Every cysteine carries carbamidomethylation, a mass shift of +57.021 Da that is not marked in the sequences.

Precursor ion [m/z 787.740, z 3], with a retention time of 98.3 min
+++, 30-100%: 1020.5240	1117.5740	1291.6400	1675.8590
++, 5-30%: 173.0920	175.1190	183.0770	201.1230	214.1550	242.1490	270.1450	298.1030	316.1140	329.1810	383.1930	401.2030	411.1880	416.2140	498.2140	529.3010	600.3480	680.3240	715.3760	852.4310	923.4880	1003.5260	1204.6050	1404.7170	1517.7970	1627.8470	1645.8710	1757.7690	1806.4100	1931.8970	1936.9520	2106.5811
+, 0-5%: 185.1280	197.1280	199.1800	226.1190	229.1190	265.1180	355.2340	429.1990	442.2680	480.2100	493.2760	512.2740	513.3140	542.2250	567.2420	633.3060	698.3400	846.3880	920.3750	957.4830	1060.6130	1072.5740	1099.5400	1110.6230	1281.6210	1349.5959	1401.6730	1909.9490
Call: EADISSIQILSSPPAHDSPQLR
Confidence: confident, 99%
Formula: C101H165N29O36
Monoisotopic mass: 2360.1972 Da
Matched intensity: 61%
From protein: Protein phosphatase 6, regulatory subunit 1 (Ppp6r1, A0ABK0LTU6)
Residues: 756-777
Protein's organism: Rattus norvegicus
Identified fragments: y1 175.1190, y4 513.3140, y5 600.3480, y6 715.3760, y7 852.4310, y9 1020.5240, y10 1117.5740, y11 1204.6050, y12 1291.6400, y13 1404.7170, y14 1517.7970, y15 1645.8710, y17²⁺ 923.4880, b3 316.1140, b4 429.1990, b9 957.4830, y15-H2O 1627.8470, b2-H2O 183.0770, b3-H2O 298.1030, b4-H2O 411.1880, b5-H2O 498.2140, b7-H2O 698.3400, a2 173.0920, a4 401.2030, internal IS 201.1230, internal IQ-CO 214.1550, internal PQ 226.1190, internal DI 229.1190, internal IQ 242.1490, internal SIQ 329.1810, internal IQI 355.2340, internal SSIQ 416.2140, internal SIQI 442.2680

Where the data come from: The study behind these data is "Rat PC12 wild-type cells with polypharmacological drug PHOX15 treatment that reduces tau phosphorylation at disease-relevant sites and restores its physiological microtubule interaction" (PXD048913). The sample under study is from Rattus norvegicus. Proteins were subjected to digestion with trypsin. The mass spectrometer used for acquisition was Q Exactive.